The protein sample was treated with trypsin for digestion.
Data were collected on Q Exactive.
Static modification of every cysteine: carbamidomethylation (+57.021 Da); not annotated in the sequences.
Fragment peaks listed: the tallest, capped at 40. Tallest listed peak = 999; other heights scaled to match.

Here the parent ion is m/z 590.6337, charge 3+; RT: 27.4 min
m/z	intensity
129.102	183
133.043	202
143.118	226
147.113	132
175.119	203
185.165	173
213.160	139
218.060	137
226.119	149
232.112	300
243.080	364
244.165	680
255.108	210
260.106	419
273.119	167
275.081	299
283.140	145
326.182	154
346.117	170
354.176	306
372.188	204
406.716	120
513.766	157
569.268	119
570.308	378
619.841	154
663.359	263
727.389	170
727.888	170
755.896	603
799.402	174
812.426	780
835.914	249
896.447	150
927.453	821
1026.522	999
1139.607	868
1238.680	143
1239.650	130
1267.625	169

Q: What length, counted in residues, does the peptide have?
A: Length: 17 residues.

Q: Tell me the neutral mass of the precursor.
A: From (m/z − 1.00728) × 3 we get 1768.879 Da.

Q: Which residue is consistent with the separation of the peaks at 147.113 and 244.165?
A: Gap of 97.052 observed, consistent with residue mass 97.053 for proline (P).

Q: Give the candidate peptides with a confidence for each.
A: VCGGASVIVDGERPEPK
Confidence in the match: 0.99
Other possibilities: n/a

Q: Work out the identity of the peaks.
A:
y_1	147.11
y_2	244.17
y_7	812.43
y_7 2+	406.72
y_8	927.45
y_9	1026.52
y_9 2+	513.77
y_10	1139.61
y_10 2+	570.31
y_11	1238.68
y_11 2+	619.84
y_12 2+	663.36
y_14 2+	727.39
y_15 2+	755.90
y_16 2+	835.91
b_2	260.11
y_1-H2O	129.10
a_2	232.11
int VI-CO	185.17
int VI	213.16
int CG	218.06
int GGAS	273.12
int CGG	275.08
int CGGA	346.12
imm. C(cam)	133.04
y_14 2+ isotope	727.89

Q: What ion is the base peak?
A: That peak, m/z 1026.522, is y_9: the last 9 residues (VDGERPEPK), charge 1+.